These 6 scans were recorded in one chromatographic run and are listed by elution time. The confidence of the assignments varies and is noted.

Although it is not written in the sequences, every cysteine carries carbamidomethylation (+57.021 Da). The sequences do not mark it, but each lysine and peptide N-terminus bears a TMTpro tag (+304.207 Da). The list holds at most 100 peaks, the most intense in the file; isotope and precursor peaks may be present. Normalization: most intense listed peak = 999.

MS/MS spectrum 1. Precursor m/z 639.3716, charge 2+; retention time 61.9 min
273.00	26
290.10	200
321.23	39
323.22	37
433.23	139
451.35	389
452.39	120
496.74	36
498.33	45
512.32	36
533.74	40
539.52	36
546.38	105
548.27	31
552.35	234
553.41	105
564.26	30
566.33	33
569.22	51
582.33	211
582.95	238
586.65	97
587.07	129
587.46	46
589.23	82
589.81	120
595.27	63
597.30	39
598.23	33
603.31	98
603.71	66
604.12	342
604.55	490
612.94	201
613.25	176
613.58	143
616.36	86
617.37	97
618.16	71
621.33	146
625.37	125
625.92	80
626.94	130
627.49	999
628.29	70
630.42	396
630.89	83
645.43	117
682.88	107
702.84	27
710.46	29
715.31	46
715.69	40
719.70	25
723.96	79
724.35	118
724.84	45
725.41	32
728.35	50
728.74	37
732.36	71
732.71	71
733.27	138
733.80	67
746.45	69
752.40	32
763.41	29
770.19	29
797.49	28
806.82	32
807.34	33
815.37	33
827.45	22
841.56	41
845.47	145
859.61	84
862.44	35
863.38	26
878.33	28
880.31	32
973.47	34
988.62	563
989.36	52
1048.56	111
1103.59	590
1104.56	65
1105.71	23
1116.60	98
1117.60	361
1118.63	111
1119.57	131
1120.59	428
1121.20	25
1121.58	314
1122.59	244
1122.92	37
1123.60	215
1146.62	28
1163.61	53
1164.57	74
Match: QLVTLEDR (90%)
Matched intensity: 32%; Protein match: Chromosomal replication initiator protein DnaA (dnaA, A0A291QBA1); Species: Streptomyces formicae
Identified fragments:
| m/z | ion |
|---|---|
| 290.10 | y2+ |
| 433.23 | b1+ |
| 546.38 | b2+ |
| 617.37 | a3+ |
| 627.49 | b3-H2O+ |
| 630.42 | precursor-H2O++ |
| 645.43 | b3+ |
| 715.31 | y6-NH3+ |
| 728.35 | b4-H2O+ |
| 732.36 | y6+ |
| 746.45 | b4+ |
| 827.45 | y7-H2O+ |
| 841.56 | b5-H2O+ |
| 845.47 | y7+ |
| 859.61 | b5+ |
| 988.62 | b6+ |
| 1103.59 | b7+ |
| 1104.56 | b7+ iso1 |

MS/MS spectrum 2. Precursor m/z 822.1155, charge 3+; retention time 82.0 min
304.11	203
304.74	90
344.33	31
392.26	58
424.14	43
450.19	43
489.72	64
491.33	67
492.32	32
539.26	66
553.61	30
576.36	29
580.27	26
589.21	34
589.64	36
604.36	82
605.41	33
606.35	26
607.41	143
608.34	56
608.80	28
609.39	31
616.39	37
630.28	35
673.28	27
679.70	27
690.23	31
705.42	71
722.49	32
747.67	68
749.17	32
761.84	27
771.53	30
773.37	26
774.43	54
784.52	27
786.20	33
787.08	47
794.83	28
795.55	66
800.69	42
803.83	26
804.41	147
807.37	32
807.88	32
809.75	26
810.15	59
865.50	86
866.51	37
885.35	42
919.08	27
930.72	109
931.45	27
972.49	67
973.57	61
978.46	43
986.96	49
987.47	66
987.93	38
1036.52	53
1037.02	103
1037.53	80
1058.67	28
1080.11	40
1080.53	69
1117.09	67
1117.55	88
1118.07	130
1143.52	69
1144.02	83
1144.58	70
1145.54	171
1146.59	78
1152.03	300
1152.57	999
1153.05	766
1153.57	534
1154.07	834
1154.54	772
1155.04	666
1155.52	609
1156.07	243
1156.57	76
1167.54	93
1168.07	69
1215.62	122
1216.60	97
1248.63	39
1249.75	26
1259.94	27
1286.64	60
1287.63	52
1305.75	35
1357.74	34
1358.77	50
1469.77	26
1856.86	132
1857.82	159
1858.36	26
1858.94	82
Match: no peptide assigned

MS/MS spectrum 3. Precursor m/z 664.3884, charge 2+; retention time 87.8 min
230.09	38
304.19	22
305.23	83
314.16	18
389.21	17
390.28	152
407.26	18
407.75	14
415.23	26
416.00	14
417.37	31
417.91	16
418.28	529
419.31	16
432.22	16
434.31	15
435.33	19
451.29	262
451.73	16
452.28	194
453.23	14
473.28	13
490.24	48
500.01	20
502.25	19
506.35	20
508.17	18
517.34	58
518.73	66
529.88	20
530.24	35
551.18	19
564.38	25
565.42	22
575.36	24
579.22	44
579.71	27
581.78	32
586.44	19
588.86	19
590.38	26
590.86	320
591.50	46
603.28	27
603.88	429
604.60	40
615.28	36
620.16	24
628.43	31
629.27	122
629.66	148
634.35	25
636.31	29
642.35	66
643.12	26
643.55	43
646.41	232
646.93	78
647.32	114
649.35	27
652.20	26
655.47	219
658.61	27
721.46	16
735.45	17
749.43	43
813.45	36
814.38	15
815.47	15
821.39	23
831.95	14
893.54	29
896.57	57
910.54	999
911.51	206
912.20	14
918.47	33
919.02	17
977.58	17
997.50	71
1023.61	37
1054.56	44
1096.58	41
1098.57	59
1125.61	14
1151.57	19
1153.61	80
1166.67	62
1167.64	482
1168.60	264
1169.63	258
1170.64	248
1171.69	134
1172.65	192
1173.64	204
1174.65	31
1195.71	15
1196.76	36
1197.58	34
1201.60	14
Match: LPFSFTGVR (85%) / something else (15%)
Matched intensity: 32%; Protein match: Malonyl CoA-acyl carrier protein transacylase (KY5_7334, A0A291QLB3); Species: Streptomyces formicae
Identified fragments:
| m/z | ion |
|---|---|
| 390.28 | a1+ |
| 415.23 | y4-NH3+ |
| 418.28 | b1+ |
| 419.31 | b1+ iso1 |
| 579.22 | y5+ |
| 634.35 | a3+ |
| 649.35 | y6-NH3+ |
| 655.47 | precursor-H2O++ |
| 749.43 | b4+ |
| 813.45 | y7+ |
| 814.38 | y7+ iso1 |
| 896.57 | b5+ |
| 910.54 | y8+ |
| 911.51 | y8+ iso1 |
| 997.50 | b6+ |
| 1054.56 | b7+ |
| 1153.61 | b8+ |

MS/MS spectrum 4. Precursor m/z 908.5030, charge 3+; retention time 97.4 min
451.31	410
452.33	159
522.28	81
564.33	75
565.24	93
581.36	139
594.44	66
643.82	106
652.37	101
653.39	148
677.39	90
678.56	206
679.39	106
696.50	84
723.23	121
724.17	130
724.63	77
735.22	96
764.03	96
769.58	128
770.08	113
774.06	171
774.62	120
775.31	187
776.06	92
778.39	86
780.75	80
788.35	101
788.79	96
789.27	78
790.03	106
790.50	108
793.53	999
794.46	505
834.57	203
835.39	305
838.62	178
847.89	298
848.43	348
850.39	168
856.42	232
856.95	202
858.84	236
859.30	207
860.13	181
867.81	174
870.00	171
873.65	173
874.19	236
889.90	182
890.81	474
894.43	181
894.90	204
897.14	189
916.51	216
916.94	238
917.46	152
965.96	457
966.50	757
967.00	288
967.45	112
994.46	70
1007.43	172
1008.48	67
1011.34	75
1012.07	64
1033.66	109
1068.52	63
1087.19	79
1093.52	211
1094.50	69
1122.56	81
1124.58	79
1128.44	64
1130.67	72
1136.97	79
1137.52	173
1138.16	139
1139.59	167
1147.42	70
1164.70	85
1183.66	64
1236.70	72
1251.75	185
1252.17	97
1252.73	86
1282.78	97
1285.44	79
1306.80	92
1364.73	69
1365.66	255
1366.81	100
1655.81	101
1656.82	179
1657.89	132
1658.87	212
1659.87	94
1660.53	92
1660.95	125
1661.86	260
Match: FLEHCLTVLEGLDVPSGTK (90%)
Matched intensity: 23%; Protein match: Transcriptional regulator, TetR family (KY5_1587c, A0A291Q534); Species: Streptomyces formicae
Identified fragments:
| m/z | ion |
|---|---|
| 451.31 | y1+ |
| 565.24 | b2+ |
| 696.50 | y4+ |
| 774.06 | b10++ |
| 793.53 | y5+ |
| 794.46 | y5+ iso1 |
| 859.30 | b12++ |
| 916.94 | b13++ |
| 966.50 | b14++ |
| 1007.43 | y7+ |
| 1008.48 | y7+ iso1 |
| 1306.80 | y10+ |

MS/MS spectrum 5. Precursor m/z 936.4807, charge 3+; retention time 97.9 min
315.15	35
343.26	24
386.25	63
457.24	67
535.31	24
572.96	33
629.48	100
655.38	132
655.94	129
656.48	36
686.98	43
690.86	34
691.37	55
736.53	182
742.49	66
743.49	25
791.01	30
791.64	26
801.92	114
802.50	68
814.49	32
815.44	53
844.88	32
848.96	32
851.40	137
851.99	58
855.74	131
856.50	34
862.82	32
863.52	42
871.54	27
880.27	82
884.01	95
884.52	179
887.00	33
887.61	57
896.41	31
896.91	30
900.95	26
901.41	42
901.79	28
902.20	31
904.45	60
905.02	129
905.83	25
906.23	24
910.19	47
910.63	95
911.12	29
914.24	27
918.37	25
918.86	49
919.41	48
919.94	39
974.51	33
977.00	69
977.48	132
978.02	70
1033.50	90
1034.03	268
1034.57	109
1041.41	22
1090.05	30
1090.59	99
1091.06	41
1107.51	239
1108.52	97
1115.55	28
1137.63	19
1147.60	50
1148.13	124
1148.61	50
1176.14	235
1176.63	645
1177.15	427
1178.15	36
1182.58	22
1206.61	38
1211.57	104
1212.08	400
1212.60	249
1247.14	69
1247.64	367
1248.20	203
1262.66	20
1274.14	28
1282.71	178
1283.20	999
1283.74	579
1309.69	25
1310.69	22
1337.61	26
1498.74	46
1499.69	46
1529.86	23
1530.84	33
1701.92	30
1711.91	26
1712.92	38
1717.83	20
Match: unidentified

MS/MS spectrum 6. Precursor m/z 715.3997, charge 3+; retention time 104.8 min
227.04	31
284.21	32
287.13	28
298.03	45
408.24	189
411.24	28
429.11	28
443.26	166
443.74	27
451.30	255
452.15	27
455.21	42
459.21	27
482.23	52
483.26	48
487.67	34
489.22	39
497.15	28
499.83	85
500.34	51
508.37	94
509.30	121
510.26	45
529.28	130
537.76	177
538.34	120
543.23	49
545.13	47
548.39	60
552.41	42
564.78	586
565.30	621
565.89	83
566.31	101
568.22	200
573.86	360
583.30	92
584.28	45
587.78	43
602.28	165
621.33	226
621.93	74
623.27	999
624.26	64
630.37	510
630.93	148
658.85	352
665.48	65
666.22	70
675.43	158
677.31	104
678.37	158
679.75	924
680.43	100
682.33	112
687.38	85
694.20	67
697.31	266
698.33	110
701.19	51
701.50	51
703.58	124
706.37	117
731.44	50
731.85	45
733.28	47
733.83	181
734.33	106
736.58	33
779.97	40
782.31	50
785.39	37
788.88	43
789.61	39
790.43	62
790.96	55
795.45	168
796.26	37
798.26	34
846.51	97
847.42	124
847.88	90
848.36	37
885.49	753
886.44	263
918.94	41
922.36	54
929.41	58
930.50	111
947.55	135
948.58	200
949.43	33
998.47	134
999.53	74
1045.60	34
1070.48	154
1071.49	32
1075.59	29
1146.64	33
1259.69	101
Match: ILAEWGTALPADLWQR (85%) / something else (15%)
Matched intensity: 28%; Protein match: Siderophore biosynthesis non-ribosomal peptide synthetase modules, Bacillibactin synthetase component F (KY5_0487c, A0A291Q1Y7); Species: Streptomyces formicae
Identified fragments:
| m/z | ion |
|---|---|
| 443.26 | y7++ |
| 489.22 | y3+ |
| 499.83 | y8++ |
| 564.78 | b8-H2O++ |
| 573.86 | b8++ |
| 602.28 | y4+ or b3+ |
| 621.33 | b9-H2O++ |
| 630.37 | b9++ |
| 731.44 | b4+ |
| 885.49 | y7+ |
| 886.44 | y7+ iso1 |
| 998.47 | y8+ |
| 999.53 | y8+ iso1 |
| 1075.59 | b7+ |
| 1146.64 | b8+ |
| 1259.69 | b9+ |

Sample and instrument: Sample from Streptomyces formicae. Recorded for this sample: material: whole-cell biomass; medium: SFM agar; time: 5 days growth. The protease here was trypsin. Instrument used: Orbitrap Eclipse. Fragmentation used: CID. Fragment tolerance: 0.5 m/z.